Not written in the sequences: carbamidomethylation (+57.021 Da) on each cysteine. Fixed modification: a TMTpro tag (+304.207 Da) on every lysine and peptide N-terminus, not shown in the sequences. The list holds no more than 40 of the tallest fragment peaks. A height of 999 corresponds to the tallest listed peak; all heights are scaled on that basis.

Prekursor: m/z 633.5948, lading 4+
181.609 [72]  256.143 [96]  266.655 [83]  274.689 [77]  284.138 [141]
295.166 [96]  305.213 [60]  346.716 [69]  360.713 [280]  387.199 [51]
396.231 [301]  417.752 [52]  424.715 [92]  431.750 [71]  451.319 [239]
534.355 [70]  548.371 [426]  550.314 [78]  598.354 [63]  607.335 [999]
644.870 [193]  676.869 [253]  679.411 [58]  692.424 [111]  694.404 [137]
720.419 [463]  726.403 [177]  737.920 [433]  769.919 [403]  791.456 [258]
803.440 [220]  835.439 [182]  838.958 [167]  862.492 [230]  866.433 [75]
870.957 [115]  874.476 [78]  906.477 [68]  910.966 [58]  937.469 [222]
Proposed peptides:
* SGTGIAAMSVMRPEQIM[Oxidation]K	almost certain
Molecular formula: C95[13C]14H189N25[15N]4O32S3
Calculated mass: 2530.3567 Da
Precursor mass error: -2.6 ppm
Intensity explained: 69%
Cleavages seen: 11 of 17
Protein: V-type proton ATPase 16 kDa proteolipid subunit c (ATP6V0C, P27449)
Protein's organism: Homo sapiens
Neutral mass: 2530.350 Da
Peaks accounted for:
305.21,whole tag
451.32,y1+
534.36,y2-CH4SO+
550.31,b3+
598.35,y2+
607.34,b4+
644.87,y8-CH4SO++
676.87,y8++
692.42,a5+
694.40,y9-CH4SO++
720.42,b5+
726.40,y9++
737.92,y10-CH4SO++
769.92,y10++
791.46,b6+
803.44,y11-CH4SO++
835.44,y11++
838.96,y12-CH4SO++
862.49,b7+
870.96,y12++
874.48,y13-CH4SO++
906.48,y13++
910.97,b15++

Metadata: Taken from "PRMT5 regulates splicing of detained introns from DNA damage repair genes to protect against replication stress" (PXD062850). Sample source (organism): Homo sapiens. Experimental condition: material: Merkel cell carcinoma cells. Cleaved with trypsin. Spectra from Orbitrap Eclipse, fragmentation method HCD.